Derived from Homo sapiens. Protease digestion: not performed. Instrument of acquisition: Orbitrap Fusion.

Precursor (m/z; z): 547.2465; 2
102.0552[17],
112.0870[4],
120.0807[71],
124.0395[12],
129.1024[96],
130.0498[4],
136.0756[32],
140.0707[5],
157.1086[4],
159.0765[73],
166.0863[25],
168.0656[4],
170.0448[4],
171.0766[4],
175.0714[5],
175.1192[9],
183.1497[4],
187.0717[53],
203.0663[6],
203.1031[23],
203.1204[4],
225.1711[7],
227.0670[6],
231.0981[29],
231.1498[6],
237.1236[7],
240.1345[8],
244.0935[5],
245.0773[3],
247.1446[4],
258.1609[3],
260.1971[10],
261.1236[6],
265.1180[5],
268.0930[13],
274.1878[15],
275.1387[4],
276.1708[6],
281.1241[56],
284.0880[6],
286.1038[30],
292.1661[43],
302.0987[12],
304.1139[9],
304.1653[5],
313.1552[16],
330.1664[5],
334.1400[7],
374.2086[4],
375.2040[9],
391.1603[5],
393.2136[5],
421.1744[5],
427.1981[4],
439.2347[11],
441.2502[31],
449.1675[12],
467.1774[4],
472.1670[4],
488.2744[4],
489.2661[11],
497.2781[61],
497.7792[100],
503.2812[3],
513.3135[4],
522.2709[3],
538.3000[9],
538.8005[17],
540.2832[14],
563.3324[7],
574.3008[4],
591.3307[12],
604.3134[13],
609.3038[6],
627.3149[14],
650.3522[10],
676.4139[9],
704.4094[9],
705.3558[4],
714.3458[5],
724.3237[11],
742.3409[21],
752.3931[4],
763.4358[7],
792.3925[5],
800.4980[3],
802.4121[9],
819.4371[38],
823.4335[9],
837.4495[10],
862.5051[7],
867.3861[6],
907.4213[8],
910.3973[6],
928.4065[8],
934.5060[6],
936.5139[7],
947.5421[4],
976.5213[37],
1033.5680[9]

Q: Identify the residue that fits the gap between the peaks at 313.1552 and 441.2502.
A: Difference 128.0950, in line with lysine (K) (residue mass 128.0950).

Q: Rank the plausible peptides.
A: GEDSTYKFF
Match probability: 0.99

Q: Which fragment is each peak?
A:
* 166.09 = y1
* 313.16 = y2
* 441.25 = y3
* 604.31 = y4
* 705.36 = y5
* 792.39 = y6
* 907.42 = y7
* 187.07 = b2
* 302.10 = b3
* 928.41 = b8
* 284.09 = b3-H2O
* 472.17 = b5-H2O
* 910.40 = b8-H2O
* 159.08 = a2
* 286.10 = internal DST-H2O
* 304.11 = internal DST
* 375.20 = internal TYK-H2O
* 393.21 = internal TYK
* 439.23 = internal YKF
* 467.18 = internal DSTY
* 540.28 = internal TYKF
* 102.06 = imm. E
* 120.08 = imm. F
* 136.08 = imm. Y
Looks chimeric with: TEVLFNEKI, charge 2, m/z 546.80; its peaks: b2 231.10, y2 260.20, b3 330.17, y4 503.28, y5 650.35, y6 763.44, y7 862.51